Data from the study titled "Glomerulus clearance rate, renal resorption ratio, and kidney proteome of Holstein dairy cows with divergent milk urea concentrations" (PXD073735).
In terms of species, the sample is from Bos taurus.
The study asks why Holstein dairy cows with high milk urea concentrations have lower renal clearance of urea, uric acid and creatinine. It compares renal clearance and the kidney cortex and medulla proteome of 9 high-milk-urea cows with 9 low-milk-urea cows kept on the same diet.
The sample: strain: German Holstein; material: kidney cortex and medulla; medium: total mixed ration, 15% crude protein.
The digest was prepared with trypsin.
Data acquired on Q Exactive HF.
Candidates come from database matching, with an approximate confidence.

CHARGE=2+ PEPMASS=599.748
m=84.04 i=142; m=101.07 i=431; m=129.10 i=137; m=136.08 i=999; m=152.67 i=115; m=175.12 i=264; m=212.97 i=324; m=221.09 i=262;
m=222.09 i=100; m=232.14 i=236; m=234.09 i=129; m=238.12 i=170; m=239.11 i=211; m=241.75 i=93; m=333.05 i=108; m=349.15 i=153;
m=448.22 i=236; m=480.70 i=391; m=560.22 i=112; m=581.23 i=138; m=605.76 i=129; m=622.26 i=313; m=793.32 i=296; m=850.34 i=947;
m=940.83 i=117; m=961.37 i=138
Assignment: YGQGGNC(+71.04)SEGR (secure)
PTMs: propionamide on C7 | Calculated monoisotopic mass: 1197.4833 Da | Protein match: Secernin-3 (SCRN3, Q17QS0) | Location: 137-147 | Organism: Bos taurus | Order not fixed by the main ion series: Y1-G2, G5-N6, S8-E9
Peak annotations:
- 175.12: y1+
- 232.14: y2+
- 448.22: y4+
- 622.26: y5+
- 793.32: y7+
- 850.34: y8+
- 221.09: b2+
- 349.15: b3+
- 961.37: y9-NH3+
- 480.70: y9-H2O++
- 84.04: E-H2O immonium
- 101.07: Q immonium
- 136.08: Y immonium